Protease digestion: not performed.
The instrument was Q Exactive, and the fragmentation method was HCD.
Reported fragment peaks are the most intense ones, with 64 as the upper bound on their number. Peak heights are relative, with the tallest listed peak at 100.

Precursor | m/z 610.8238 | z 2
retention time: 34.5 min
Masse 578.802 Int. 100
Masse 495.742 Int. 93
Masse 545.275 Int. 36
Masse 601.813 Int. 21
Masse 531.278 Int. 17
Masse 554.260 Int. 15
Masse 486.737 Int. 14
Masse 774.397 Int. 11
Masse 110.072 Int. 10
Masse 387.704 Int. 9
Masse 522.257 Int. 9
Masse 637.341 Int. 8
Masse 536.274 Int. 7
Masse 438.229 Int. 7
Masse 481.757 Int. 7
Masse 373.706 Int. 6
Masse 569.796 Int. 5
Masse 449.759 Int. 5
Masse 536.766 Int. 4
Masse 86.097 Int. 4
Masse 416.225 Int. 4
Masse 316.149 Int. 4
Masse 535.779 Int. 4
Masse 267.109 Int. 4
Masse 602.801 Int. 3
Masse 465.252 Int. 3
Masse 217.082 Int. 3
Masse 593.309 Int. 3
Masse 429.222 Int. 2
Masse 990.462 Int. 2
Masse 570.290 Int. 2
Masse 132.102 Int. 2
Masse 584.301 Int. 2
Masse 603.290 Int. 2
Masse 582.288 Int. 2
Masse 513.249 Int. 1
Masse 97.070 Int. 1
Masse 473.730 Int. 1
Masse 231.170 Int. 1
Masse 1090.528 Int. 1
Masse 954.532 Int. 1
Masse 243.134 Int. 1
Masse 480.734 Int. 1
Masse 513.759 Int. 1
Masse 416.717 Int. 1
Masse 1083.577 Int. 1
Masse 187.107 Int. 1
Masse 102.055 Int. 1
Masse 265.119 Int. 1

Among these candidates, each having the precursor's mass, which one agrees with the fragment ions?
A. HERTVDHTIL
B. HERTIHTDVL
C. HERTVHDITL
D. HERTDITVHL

B
Matched b and y ions by option: 5 for A, 13 for B, 5 for C and 5 for D.

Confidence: 0.99
Peak identities:
m/z 86.10: imm. L/I
m/z 102.06: imm. E
m/z 110.07: imm. H
m/z 132.10: y1
m/z 217.08: internal-TD
m/z 231.17: y2
m/z 267.11: b2
m/z 316.15: internal-TDV
m/z 387.70: b6++
m/z 429.22: b7-H2O++
m/z 438.23: b7++
m/z 486.74: b8-H2O++
m/z 495.74: b8++
m/z 536.27: b9-H2O++
m/z 536.77: b9-NH3++
m/z 545.28: b9++
m/z 584.30: y5
m/z 601.81: precursor-H2O++
m/z 637.34: b5
m/z 774.40: b6
m/z 954.53: y8
m/z 990.46: b8
m/z 1083.58: y9